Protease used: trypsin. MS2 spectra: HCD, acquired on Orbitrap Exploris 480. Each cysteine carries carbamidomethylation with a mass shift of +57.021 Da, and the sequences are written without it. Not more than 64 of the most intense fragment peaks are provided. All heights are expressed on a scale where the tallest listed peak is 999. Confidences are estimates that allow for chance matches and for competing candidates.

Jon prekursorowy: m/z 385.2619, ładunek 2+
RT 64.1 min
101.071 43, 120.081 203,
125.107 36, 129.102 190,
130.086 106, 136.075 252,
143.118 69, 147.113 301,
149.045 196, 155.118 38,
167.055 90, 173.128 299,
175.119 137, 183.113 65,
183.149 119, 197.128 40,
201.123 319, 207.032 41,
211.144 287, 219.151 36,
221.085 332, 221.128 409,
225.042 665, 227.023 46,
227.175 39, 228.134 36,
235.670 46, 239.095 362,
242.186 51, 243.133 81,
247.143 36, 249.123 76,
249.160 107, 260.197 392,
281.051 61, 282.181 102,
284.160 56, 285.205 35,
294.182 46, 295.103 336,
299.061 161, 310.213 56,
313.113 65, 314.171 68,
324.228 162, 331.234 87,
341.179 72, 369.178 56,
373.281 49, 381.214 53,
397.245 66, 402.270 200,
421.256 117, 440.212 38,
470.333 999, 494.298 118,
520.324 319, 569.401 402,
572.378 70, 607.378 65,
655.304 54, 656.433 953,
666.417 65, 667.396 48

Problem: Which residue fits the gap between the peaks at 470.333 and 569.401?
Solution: Observed difference: 99.068. Matching residue: valine (V). Residue mass: 99.068.

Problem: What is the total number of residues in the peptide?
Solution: Number of residues: 7.

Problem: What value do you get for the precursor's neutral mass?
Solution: With 1.00728 as the proton mass, (m/z − 1.00728) × 2 = 768.509 Da.

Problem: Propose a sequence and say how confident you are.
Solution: LSVPIIK
Match confidence: very high, 99%

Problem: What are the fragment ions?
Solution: 129.102 y1-18, 130.086 y1-17, 147.113 y1, 173.128 a2, 183.113 b2-18, 201.123 b2, 235.670 y4^2, 242.186 y2-18, 260.197 y2, 282.181 b3-18, 284.160 internal SVP, 285.205 y5^2, 310.213 internal VPI, 324.228 internal PII, 373.281 y3, 397.245 b4, 470.333 y4, 569.401 y5, 656.433 y6

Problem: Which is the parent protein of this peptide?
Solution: DNA polymerase I (polA, Q8A2P5, Bacteroides thetaiotaomicron), residues 90 to 96; the same sequence is also encoded elsewhere (other genes: 2).

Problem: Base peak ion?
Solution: The ion y4 accounts for m/z 470.333: the last 4 residues (PIIK), charge 1+.